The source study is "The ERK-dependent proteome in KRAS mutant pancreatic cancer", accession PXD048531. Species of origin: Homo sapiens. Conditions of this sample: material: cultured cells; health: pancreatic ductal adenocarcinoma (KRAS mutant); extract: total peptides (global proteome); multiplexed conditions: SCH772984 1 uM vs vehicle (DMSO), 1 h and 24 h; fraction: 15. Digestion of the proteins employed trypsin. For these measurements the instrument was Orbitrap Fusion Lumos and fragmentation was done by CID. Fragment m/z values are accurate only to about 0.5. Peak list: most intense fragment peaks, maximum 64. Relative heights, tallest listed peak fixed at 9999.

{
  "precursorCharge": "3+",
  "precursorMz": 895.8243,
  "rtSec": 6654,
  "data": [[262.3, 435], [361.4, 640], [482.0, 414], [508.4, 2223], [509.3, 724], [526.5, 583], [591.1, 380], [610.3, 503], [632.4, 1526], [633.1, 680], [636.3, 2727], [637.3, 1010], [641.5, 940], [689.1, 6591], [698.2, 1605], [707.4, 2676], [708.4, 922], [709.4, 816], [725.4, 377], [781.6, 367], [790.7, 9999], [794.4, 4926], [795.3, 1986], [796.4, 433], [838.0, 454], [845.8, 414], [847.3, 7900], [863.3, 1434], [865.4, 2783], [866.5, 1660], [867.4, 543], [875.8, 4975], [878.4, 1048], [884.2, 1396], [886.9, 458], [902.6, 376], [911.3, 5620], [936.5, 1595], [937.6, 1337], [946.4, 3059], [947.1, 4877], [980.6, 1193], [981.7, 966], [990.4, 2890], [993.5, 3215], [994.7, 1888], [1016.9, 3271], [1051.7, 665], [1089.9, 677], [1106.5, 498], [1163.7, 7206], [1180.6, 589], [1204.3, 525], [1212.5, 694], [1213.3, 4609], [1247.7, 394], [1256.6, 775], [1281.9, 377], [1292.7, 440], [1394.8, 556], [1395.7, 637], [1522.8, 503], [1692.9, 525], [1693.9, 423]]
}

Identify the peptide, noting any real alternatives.
1. [TMTpro]-SFAVGTLAETIQGLGAASAQFVSR - 99%

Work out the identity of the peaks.
y2 at 262.3; y4 at 508.4; y4 iso1 at 509.3; b3 at 610.3; y5 at 636.3; y5 iso1 at 637.3; b10++ at 641.5; b11++ at 698.2; y6 at 707.4; y6 iso1 at 708.4; b13-H2O++ at 781.6; b13++ at 790.7; y7 at 794.4; y7 iso1 at 795.3; b14-H2O++ at 838.0; b14++ at 847.3; y8 at 865.4; y8 iso1 at 866.5; b15++ at 875.8; b16++ at 911.3; y9 at 936.5; b17++ at 946.4; b7 at 980.6; b18++ at 990.4; y10 at 993.5; b8 at 1051.7; y11 at 1106.5; b9 at 1180.6; b23++ at 1256.6; b11 at 1394.8; b12 at 1522.8; b14 at 1692.9; b14 iso1 at 1693.9

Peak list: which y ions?
y2, y4, y5, y6, y7, y8, y9, y10 and y11.

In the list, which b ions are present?
b3, b7, b8, b9, b10, b11, b12, b13, b14, b15, b16, b17, b18 and b23.

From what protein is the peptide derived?
Importin-4 (IPO4, Q8TEX9), residues 876 to 899.

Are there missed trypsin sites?
None were missed.